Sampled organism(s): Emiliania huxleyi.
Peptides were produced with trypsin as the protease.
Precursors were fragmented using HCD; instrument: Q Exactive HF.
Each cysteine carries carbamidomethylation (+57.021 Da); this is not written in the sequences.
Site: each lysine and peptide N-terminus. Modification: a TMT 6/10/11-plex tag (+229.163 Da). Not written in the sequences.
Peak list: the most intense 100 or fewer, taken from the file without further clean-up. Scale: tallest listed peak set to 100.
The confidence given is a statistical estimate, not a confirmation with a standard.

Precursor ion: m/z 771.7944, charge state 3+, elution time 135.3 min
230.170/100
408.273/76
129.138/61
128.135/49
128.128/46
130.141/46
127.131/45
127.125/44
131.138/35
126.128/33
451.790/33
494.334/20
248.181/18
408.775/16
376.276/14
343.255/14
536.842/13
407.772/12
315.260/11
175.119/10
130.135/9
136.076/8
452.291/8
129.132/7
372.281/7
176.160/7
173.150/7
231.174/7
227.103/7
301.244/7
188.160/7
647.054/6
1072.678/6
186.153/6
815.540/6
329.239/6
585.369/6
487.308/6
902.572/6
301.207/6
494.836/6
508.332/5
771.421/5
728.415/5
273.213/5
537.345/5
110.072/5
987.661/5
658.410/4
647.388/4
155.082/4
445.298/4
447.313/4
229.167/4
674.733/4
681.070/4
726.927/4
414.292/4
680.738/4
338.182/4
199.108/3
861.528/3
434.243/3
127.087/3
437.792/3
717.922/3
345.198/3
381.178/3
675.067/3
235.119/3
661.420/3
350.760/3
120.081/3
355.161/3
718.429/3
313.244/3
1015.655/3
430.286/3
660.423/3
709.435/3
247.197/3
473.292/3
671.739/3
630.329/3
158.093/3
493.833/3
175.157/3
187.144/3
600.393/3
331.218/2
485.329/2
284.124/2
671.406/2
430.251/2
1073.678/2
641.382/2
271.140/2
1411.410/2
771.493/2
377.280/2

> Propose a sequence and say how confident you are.
IKDSIGPPADKETIAA - almost certain

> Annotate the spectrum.
  126.128 reporter ion
  127.125 reporter ion
  127.131 reporter ion
  128.128 reporter ion
  128.135 reporter ion
  129.132 reporter ion
  129.138 reporter ion
  130.135 reporter ion
  130.141 reporter ion
  131.138 reporter ion
  230.170 cleaved tag
  231.174 cleaved tag isotope
  284.124 internal-PAD
  315.260 a1
  343.255 b1
  350.760 b2++
  381.178 internal-PPAD
  408.273 b3++
  408.775 b3++ isotope
  451.790 b4++
  452.291 b4++ isotope
  508.332 b5++
  536.842 b6++
  537.345 b6++ isotope
  585.369 b7++
  641.382 internal-PADK
  717.922 b10-H2O++
  718.429 b10-H2O++ isotope
  726.927 b10++
  815.540 b3
  861.528 y6
  902.572 b4
  987.661 a5
  1015.655 b5
  1072.678 b6
  1073.678 b6 isotope

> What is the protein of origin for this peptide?
Uncharacterized protein (EMIHUDRAFT_455074, R1DLH2), residues 134 to 149.

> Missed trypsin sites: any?
The number of missed sites is 2: after K2 and K11.

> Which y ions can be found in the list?
y6.

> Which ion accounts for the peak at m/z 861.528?
mz=861.528; ion=y6; description=the last 6 residues (KETIAA), charge 1+